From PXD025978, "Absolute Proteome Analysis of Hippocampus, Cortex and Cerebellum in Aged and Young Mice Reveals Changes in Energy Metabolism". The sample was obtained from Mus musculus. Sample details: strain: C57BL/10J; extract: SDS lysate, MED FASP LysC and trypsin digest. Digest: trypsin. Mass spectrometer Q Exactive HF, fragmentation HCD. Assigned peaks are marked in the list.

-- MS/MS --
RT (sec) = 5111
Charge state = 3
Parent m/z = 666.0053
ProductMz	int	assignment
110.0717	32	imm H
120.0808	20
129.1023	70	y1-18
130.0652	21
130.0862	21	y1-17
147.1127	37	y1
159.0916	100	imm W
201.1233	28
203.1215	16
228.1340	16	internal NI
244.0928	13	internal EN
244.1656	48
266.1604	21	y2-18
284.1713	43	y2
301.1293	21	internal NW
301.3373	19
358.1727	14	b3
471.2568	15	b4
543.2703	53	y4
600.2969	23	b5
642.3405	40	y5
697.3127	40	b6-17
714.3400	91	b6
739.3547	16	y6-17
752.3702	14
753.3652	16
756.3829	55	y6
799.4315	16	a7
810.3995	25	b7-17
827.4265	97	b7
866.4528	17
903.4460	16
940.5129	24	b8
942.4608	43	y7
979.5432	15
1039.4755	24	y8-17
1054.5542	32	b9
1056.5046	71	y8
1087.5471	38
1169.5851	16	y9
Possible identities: {"KNDIENILNWNVMQHK": 0.99}
PTMs: none; Chemical formula: C87H138N26O26S; Explained intensity: 80%; Cleavages seen: 12 of 15; Protein: Cytoplasmic aconitate hydratase (Aco1, P28271); Protein positions: 57-72; Protein's organism: Mus musculus; Precursor neutral mass: 1994.994 Da; Order not shown by the fragments: K1-D3, M13-Q14